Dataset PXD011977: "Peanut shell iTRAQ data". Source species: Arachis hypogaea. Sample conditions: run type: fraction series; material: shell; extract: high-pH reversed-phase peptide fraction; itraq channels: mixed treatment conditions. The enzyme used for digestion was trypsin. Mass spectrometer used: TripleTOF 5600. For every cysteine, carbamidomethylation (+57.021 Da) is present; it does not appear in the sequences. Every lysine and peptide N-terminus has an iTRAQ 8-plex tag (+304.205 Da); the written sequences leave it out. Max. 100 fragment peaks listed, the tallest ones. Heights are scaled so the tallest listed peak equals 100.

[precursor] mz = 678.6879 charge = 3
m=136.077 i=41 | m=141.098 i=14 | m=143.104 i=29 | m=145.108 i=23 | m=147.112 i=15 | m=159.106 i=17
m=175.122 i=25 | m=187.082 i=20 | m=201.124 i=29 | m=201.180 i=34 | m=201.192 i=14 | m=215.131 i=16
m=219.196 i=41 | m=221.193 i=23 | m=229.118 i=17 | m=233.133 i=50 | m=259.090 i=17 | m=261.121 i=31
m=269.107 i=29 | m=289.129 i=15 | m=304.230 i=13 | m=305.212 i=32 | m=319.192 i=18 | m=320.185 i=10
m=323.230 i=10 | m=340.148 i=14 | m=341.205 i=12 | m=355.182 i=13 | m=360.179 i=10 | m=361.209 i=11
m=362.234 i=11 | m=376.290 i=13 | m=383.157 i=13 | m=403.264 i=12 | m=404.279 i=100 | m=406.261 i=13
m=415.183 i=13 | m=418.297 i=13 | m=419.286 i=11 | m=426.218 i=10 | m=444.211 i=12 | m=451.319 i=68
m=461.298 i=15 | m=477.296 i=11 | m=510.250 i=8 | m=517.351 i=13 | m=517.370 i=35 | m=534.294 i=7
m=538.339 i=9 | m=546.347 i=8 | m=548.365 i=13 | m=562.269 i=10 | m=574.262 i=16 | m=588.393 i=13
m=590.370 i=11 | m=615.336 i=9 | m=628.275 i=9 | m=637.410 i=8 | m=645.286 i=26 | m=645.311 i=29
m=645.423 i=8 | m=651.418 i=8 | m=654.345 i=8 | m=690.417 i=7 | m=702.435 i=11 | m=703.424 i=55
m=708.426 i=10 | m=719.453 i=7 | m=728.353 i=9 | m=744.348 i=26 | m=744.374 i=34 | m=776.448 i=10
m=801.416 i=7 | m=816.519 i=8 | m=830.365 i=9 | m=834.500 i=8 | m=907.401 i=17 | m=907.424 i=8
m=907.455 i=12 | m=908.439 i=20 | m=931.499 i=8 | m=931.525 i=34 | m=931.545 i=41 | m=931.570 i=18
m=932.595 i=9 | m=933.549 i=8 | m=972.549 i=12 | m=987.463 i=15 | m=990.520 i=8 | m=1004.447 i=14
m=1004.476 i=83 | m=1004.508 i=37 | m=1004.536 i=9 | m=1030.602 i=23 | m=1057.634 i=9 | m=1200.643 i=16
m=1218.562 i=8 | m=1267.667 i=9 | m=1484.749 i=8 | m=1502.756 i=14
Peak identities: y4 574.262, y5 +A 645.286, y6 +V 744.374, y7 +Y 907.424, y8 +P 1004.476, y10 +DV 1218.562, b1 +V 404.279, b2 +I 517.370, b3 +A 588.393, b4 +D 703.424, b5 +L 816.519, b6 +D 931.545, b7 +V 1030.602, y2-NH3 289.129, y5-NH3 628.275, y8-NH3 987.463, a1 376.290, internal-ADLD 415.183, internal-PYVAM 562.269, imm(Y) 136.077, intact tag 305.212
Best hit: VIADLDVPYVAMHMR
Confidence in the match: very strong
Also possible: nothing close
PTMs: only the fixed ones; Chemical formula: C84[13C]7H148N23[15N]O24S2; Intensity explained: 32%; Backbone bonds with an ion: 11 of 14; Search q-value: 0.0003; Observed mass: 2033.042 Da; Residues the ladder does not order: M12-R15